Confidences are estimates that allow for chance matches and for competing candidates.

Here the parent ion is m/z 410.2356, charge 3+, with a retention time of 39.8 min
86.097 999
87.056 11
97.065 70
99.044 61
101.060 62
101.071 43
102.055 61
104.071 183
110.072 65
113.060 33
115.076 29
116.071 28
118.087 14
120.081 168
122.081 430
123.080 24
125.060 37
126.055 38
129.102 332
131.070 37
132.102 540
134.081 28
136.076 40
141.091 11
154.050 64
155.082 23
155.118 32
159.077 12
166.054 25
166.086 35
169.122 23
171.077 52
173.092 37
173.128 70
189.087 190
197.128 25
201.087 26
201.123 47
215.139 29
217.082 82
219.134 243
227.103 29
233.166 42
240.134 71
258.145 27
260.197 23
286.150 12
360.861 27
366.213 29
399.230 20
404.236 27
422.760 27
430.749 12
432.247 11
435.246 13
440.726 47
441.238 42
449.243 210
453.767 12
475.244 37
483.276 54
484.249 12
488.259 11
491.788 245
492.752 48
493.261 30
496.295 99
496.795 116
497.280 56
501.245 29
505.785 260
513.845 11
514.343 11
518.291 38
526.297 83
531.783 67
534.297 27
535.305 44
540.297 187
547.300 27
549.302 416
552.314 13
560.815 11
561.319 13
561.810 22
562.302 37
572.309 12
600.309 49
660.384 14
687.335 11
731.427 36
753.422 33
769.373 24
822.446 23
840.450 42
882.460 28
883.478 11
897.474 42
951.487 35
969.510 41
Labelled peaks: y1 at 132.102; y2 at 219.134; b2 at 258.145; b7 at 897.474; b7^2 at 449.243; b8^2 at 505.785; b9^2 at 549.302; y2-H2O at 201.123; b2-H2O at 240.134; b7-NH3^2 at 440.726; prec-H2O^3 at 404.236; int PE at 227.103; int ER at 286.150; Imm-L/I at 86.097; Imm-E at 102.055
Shortlist:
  KEKERPEISL (good)
Theoretical neutral mass: 1227.6823 Da; Mass error: +2.2 ppm; Share of listed intensity explained: 41%; Neutral mass: 1227.685 Da

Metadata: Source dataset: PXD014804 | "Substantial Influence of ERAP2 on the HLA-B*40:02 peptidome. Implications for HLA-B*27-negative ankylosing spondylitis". Species sampled: Homo sapiens. Recorded for this sample: strain: HMy2.C1R transfected with HLA-B*40:02; material: B lymphoblastoid cells; extract: HLA class I-bound peptides (W6/32 immunoaffinity, acid elution). Note that the peptides were measured with no protease digestion. Mass spectrometer: Q Exactive. Fragmentation method: HCD.